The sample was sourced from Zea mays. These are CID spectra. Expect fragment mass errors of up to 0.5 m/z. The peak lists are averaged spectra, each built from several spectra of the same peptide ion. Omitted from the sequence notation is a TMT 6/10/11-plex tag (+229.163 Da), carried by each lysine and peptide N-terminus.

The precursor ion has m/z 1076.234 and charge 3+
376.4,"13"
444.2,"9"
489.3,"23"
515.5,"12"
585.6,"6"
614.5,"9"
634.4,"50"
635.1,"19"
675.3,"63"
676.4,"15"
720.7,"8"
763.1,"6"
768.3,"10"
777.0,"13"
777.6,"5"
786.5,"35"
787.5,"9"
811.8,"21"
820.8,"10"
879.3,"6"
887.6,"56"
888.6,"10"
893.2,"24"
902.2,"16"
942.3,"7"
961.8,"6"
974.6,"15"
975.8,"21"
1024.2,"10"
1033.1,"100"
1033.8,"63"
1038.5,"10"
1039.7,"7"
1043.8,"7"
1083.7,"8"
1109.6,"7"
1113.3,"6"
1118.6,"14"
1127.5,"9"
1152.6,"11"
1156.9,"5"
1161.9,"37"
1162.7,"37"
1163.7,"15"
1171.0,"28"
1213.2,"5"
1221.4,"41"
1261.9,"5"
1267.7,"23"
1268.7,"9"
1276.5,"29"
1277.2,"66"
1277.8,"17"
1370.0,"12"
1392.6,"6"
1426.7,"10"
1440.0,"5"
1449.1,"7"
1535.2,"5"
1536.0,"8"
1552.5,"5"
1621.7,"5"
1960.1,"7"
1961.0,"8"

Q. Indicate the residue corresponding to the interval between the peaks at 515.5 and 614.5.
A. Measured gap 99.0 versus residue mass 99.1: a match to valine (V).

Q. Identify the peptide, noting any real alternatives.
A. TIAVGDRLPDATLSYFDTSSPDGELK
Confidence: secure

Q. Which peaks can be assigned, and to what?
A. [(376.4, "y1"), (444.2, "b2 or y6^2"), (489.3, "y2"), (515.5, "b3"), (614.5, "b4"), (634.4, "b10^2"), (675.3, "y4"), (676.4, "y4 13C"), (720.7, "b12^2"), (768.3, "b13-H2O^2"), (777.0, "b13^2"), (786.5, "b6"), (787.5, "b6 13C"), (811.8, "b14-H2O^2"), (820.8, "b14^2"), (887.6, "y6"), (888.6, "y6 13C"), (893.2, "b15-H2O^2"), (902.2, "b15^2"), (974.6, "y7"), (975.8, "b16^2"), (1024.2, "b17-H2O^2"), (1033.1, "b17^2"), (1083.7, "b18^2"), (1127.5, "b19^2"), (1152.6, "b9"), (1161.9, "b20-H2O^2"), (1162.7, "y9"), (1163.7, "y9 13C"), (1171.0, "b20^2"), (1221.4, "y20^2"), (1267.7, "b10"), (1268.7, "b10 13C"), (1276.5, "b22^2"), (1277.8, "y10"), (1370.0, "b24^2"), (1392.6, "y24^2"), (1426.7, "b25^2"), (1449.1, "y25^2"), (1960.1, "y16"), (1961.0, "y16 13C")]

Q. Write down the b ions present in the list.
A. b3, b4, b6, b9, b10, b12, b13, b14, b15, b16, b17, b18, b19, b20, b22, b24 and b25.